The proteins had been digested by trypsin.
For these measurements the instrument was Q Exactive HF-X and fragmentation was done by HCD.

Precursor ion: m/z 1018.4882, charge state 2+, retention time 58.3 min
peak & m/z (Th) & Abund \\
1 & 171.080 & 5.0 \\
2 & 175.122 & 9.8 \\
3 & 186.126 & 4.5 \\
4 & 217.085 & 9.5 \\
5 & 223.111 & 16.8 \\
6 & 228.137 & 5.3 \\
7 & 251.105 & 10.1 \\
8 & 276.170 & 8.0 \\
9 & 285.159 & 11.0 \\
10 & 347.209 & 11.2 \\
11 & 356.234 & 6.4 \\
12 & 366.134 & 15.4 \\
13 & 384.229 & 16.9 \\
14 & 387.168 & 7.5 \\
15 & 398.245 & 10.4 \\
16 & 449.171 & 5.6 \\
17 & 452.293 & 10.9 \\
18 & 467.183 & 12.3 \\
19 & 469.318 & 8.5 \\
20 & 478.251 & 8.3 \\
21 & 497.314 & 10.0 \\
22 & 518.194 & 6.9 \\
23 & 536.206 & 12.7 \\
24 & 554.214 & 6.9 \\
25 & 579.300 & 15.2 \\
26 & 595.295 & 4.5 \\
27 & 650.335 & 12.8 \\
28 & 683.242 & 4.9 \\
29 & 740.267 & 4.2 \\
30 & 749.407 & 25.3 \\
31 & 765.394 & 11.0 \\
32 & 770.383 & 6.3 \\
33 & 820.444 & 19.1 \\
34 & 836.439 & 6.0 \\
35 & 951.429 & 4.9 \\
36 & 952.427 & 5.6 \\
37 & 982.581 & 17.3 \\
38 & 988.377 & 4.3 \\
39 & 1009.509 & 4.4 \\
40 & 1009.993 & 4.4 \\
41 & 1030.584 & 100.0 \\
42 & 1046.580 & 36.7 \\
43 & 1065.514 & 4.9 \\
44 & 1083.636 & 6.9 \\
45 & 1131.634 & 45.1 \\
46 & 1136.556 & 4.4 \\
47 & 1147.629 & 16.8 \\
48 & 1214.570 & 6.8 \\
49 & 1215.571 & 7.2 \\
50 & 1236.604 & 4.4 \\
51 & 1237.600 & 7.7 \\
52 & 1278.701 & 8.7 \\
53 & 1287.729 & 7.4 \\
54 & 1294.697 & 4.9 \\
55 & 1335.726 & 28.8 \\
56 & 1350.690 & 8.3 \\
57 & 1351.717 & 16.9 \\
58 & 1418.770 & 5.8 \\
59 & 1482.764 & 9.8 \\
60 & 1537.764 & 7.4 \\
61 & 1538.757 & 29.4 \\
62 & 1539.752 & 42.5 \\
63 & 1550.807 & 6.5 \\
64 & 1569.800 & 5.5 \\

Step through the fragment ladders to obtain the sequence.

Charge 2+ and m/z 1018.4882 put the neutral mass of the precursor at 2034.962 Da.

y series, read from the C-terminus, starting from water plus a proton (19.018):
y1 175.122: +156.104 = R
y2 276.170: +101.048 = T
y3 347.209: +71.039 = A
y4 478.251: +131.042 = M
y5 579.300: +101.049 = T
y7 749.407: +170.107 = perhaps A + V, or G + L/I (order unknown)
y8 820.444: +71.037 = A
y10 1030.584: +210.140 = perhaps L/I + P (order unknown)
y11 1131.634: +101.050 = T
y12 1278.701: +147.067 = F
y13 1335.726: +57.025 = G
y14 1482.764: +147.038 = M(+15.99)
y15 1569.800: +87.036 = S
Taking the last y ion from MH+ leaves 466.17 = an unresolved gap

b ladder as read from the N-terminus, with a proton (1.007) as the base:
b2 251.105: +250.098 = perhaps S + Y (order unknown)
b3 366.134: +115.029 = D
b4 467.183: +101.049 = T
b5 554.214: +87.031 = S

Sequence with mass gaps: <250.098>DTSM[Oxidation]GFT<210.140>A<170.107>TMATR.

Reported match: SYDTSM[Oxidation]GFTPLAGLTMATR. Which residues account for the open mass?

- SY: calculated 250.095, observed 250.098
- PL: calculated 210.137, observed 210.140
- GL: calculated 170.106, observed 170.107
Total: 2034.939 Da calculated, 2034.962 Da from the precursor.

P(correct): 99%
Explained peaks:
175.12 y1
217.09 DT internal
223.11 a2
251.11 b2
276.17 y2
347.21 y3
366.13 b3
449.17 b4-H2O
452.29 PLAGL internal
467.18 b4
478.25 y4
536.21 b5-H2O
554.21 b5
579.30 y5
683.24 b6-H2O
740.27 b7-H2O
749.41 y7
820.44 y8
988.38 b9-H2O
1030.58 y10
1131.63 y11
1278.70 y12
1335.73 y13
1418.77 y14-CH4SO
1482.76 y14
1569.80 y15
Further peaks fit a co-eluting peptide: SNNAVTVLTAIADDPTGYGR [z=2] - b4 387.17, y6 650.34, y9 951.43, y12 1236.60